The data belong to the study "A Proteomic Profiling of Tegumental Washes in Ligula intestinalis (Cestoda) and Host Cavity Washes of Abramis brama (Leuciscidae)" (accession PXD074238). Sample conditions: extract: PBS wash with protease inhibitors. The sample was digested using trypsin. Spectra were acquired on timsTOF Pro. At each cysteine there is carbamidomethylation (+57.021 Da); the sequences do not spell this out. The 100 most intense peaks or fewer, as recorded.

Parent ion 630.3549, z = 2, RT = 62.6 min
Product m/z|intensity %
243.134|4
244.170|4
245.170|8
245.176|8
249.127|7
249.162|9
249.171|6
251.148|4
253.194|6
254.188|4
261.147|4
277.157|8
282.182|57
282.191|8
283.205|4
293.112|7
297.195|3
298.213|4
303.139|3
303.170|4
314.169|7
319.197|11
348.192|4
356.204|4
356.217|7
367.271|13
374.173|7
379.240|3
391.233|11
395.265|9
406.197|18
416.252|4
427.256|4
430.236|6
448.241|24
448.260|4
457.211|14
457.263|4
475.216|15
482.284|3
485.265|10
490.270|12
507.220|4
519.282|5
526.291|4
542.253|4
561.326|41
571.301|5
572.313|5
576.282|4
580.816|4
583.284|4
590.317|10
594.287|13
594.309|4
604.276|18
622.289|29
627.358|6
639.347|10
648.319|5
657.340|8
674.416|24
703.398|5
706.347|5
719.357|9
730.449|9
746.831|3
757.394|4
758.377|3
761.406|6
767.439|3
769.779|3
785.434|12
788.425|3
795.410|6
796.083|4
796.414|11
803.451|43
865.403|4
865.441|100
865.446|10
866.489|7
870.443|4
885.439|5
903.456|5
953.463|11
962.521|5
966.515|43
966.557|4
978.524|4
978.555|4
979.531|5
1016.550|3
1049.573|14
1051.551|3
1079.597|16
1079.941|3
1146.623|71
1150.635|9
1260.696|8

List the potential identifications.
#1 IPALPEFTFPK (confidence 99%)

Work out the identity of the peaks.
244.170 y2, 254.188 a3, 282.182 b3, 367.271 a4, 391.233 y3, 395.265 b4, 639.347 y5, 865.446 y7, 978.524 y8, 1016.550 b9, 1049.573 y9, 1146.623 y10

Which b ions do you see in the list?
b3, b4 and b9.

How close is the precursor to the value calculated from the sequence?
A theoretical m/z of 630.3554 puts the error at -0.7 ppm.

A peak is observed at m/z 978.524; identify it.
m/z 978.524 is due to y8, that is, the last 8 residues (LPEFTFPK), charge 1+.